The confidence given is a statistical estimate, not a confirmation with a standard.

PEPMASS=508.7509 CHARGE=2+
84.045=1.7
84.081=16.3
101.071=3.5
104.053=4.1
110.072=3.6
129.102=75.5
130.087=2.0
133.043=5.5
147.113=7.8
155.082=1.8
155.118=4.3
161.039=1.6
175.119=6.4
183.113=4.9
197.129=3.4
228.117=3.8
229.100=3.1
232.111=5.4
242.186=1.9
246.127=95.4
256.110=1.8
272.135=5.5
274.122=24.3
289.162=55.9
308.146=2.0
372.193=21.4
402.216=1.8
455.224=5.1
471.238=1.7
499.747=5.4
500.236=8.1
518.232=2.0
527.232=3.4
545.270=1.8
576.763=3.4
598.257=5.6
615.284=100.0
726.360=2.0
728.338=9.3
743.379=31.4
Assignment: C(cam)IKPNDNR - very high
Chemical formula: C40H69N15O14S | Calculated monoisotopic mass: 1015.4869 Da | Cleavages seen: 5 of 7 | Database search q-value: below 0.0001 | Precursor neutral mass: 1015.487 Da | Order not fixed by the main ion series: C1-I2, N5-D6
Fragment matches: imm(K-NH3) (84.08), a1 (133.04), y1 (175.12), internal-IK (242.19), a2 (246.13), b2-H2O (256.11), y2-NH3 (272.14), b2 (274.12), y2 (289.16), y5^2+ (308.15), y6^2+ (372.19), b3 (402.22), internal-KPND (455.22), precursor-H2O^2+ (499.75), precursor-NH3^2+ (500.24), y4 (518.23), y5-NH3 (598.26), y5 (615.28), b6 (728.34), y6 (743.38)

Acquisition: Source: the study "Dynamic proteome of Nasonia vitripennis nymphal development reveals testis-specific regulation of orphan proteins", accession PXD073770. Species sampled: Nasonia vitripennis. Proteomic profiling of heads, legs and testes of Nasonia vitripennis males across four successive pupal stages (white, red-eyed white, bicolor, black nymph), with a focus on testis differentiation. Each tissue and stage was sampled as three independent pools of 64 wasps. Digested with trypsin. The measurements were made on Q Exactive HF.